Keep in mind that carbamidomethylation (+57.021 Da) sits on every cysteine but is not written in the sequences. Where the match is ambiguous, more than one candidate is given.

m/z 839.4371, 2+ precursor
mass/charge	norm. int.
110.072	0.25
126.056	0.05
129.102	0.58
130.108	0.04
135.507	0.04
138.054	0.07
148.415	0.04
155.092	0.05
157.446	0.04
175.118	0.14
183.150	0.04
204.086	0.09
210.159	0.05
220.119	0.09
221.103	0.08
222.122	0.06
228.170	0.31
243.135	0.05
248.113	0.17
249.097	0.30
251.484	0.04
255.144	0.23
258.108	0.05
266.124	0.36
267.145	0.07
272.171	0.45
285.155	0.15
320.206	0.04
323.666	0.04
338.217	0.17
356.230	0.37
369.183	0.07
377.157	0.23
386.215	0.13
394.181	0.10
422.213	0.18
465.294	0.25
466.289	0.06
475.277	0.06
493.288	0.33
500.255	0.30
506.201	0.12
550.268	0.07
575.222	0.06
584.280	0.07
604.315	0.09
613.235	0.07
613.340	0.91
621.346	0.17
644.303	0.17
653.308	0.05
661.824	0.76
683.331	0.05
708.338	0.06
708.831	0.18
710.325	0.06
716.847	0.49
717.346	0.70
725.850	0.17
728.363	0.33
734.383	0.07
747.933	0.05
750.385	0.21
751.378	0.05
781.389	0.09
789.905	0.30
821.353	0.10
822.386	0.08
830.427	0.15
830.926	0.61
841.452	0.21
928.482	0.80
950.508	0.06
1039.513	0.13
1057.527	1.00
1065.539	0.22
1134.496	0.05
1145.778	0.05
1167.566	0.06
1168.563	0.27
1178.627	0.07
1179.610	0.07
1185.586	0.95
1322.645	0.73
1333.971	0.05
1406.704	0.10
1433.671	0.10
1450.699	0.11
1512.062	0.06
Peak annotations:
| m/z | ion |
|---|---|
| 1057.527 | y(9) |
| 1185.586 | y(10) |
| 613.340 | y(5) |
| 928.482 | y(8) |
| 661.824 | y(11) 2+ |
| 1322.645 | y(11) |
| 717.346 | y(12)-NH3 2+ |
| 830.926 | parent-NH3 2+ |
| 716.847 | y(12)-H2O 2+ |
| 272.171 | y(2) |
| 356.230 | b(3) |
| 266.124 | internal QH |
| 728.363 | y(6) |
| 493.288 | b(4) |
| 228.170 | b(2) |
| 789.905 | y(13) 2+ |
| 500.255 | y(4) |
| 1168.563 | y(10)-NH3 |
| 110.072 | immonium H |
| 465.294 | a(4) |
| 255.144 | y(2)-NH3 |
| 1065.539 | b(9) |
| 841.452 | y(7) |
| 750.385 | b(6) |
| 338.217 | b(3)-H2O |
| 621.346 | b(5) |
| 725.850 | y(12) 2+ |
| 830.427 | parent-H2O 2+ |
| 175.118 | y(1) |
| 1039.513 | y(9)-H2O |
| 386.215 | y(3) |
| 1450.699 | y(12) |
| 394.181 | internal QHQ |
| 1433.671 | y(12)-NH3 |
| 1406.704 | b(12) |
| 781.389 | y(13)-NH3 2+ |
| 604.315 | b(5)-NH3 |
| 1178.627 | b(10) |
| 369.183 | y(3)-NH3 |
| 1167.566 | y(10)-H2O |
| 950.508 | b(8) |
| 475.277 | b(4)-H2O |
| 653.308 | y(11)-NH3 2+ |
| 258.108 | internal QE |
| 210.159 | b(2)-H2O |
Leading candidate: VKQHQESLDINNPR
Confidence: high
Modifications: none; Mass error: +0.1 ppm; Cleavages seen: 13 of 13; Protein match: unspecific monooxygenase (Cyp2c65, Q148B1); Protein positions: 248-261; Taxon: Mus musculus; Residues the ladder does not order: none

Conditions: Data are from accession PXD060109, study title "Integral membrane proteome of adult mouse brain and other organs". The sample was sourced from Mus musculus. Sample conditions: genotype: wild type; material: intestine; extract: integral membrane fraction (carbonate-extracted); time: adult. Digestion of the proteins employed trypsin.